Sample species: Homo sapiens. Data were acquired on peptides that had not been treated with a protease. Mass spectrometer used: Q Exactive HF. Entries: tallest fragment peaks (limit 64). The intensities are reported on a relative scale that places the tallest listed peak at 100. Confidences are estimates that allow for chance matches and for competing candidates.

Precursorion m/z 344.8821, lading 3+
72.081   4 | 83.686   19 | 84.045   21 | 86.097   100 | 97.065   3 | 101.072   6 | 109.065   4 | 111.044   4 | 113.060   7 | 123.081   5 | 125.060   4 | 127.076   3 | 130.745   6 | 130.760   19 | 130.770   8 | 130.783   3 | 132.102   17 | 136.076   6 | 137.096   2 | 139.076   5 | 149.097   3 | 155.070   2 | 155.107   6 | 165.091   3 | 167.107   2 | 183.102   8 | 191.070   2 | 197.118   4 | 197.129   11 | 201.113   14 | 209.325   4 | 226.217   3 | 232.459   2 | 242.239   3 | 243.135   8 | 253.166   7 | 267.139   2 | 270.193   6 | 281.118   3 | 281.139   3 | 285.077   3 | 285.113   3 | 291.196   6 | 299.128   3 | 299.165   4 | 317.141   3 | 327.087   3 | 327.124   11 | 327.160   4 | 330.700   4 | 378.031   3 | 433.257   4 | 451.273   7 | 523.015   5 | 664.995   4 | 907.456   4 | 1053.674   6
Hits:
1. IRYARIQL [fairly high, 95%]
Modified residues: none | Chemical formula: C47H81N15O11 | Calculated monoisotopic mass: 1031.6240 Da | Precursor mass error: +0.5 ppm | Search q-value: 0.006 | Measured neutral mass: 1031.624 Da | Order not fixed by the main ion series: I1-R2, A4-R5, I6-Q7
Marked peaks: y1 = 132.102, b2 = 270.193, b3 = 433.257, b5^2 = 330.700, b7^2 = 451.273, y2-NH3 = 243.135, b2-NH3 = 253.166, immonium Q-NH3 = 84.045, immonium L/I = 86.097, immonium Q = 101.072, immonium Y = 136.076